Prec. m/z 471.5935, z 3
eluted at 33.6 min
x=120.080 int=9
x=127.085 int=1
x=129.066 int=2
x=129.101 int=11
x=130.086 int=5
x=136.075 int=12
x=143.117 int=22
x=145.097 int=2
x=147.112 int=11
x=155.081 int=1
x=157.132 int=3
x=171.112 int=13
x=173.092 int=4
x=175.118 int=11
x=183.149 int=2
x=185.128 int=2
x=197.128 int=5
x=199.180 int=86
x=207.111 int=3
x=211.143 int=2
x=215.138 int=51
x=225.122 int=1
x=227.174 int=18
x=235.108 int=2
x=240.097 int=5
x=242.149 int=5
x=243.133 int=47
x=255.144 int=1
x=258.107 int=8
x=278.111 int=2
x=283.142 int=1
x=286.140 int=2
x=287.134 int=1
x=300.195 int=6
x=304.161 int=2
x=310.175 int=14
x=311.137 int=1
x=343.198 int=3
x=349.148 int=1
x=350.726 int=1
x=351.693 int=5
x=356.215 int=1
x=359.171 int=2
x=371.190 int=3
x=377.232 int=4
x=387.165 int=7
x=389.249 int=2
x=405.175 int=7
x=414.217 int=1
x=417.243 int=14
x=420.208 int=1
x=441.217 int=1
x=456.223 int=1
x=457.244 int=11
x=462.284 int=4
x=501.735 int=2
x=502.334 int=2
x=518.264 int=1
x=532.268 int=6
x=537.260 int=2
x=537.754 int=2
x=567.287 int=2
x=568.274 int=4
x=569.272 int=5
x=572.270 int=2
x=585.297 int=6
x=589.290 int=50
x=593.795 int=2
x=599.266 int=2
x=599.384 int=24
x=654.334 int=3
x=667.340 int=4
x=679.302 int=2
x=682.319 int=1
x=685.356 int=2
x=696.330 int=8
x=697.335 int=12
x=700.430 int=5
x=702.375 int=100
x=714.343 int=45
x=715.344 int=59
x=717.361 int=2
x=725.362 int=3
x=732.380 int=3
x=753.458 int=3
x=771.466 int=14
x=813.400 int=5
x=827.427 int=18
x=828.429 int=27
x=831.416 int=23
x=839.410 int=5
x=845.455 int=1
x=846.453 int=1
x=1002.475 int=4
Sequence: LLLAYNANVEHR, good
PTMs: none
Calculated mass: 1411.7572 Da
Precursor error: +1.0 ppm
Explained intensity: 17%
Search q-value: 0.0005
Species: Caenorhabditis elegans
Measured neutral mass: 1411.759 Da
Residues the ladder does not order: N8-V9, E10-H11
Peak annotations:
  175.118 y(1)+
  441.217 y(3)+
  654.334 y(5)+
  725.362 y(6)+
  839.410 y(7)+
  420.208 y(7)++
  1002.475 y(8)+
  501.735 y(8)++
  537.260 y(9)++
  593.795 y(10)++
  227.174 b(2)+
  585.297 y(10)-NH3++
  199.180 a(2)+
  136.075 immonium Y

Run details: The sample originates from Caenorhabditis elegans. Recorded for this sample: material: embryos; treatment: heat stress (26 °C); extract: GFP-Trap immunoprecipitation. Digestion protease: trypsin. Instrument used: Orbitrap Exploris 480. Fragmentation used: HCD.